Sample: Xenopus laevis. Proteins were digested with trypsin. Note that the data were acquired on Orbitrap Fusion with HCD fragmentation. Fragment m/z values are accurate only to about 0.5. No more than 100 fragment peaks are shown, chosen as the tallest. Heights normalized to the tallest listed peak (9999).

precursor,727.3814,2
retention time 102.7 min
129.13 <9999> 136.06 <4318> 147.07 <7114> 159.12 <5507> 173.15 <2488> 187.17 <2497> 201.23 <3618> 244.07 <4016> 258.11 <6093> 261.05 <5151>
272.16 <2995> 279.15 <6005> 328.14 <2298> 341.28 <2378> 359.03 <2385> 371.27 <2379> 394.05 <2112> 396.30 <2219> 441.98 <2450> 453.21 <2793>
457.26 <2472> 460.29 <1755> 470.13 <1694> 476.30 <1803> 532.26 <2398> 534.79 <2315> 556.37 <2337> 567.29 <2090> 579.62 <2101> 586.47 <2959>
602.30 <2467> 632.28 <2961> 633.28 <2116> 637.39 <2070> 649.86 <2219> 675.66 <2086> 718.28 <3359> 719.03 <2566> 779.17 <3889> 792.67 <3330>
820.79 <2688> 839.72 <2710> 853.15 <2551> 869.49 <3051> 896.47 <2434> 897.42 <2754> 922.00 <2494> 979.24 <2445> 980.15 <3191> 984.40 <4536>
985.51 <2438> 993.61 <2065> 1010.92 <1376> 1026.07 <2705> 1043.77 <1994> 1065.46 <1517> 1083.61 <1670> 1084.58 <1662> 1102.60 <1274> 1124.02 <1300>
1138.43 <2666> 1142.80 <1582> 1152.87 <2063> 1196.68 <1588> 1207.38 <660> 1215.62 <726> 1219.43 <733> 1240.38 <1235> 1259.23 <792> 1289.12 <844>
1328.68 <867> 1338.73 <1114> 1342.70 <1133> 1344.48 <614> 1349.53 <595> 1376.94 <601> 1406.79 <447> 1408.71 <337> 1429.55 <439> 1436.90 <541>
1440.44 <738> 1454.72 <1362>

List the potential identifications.
QELVDALVEYFK (near certain, 99%)

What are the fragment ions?
129.13,y1-18
147.07,y1
258.11,b2
984.40,y8
136.06,immonium Y
718.28,p-18^2
869.49,y7
453.21,b4-17
457.26,y3
985.51,y8 isotope
371.27,b3
567.29,b5-18
470.13,b4
1083.61,y9
1196.68,y10

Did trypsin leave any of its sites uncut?
No, none.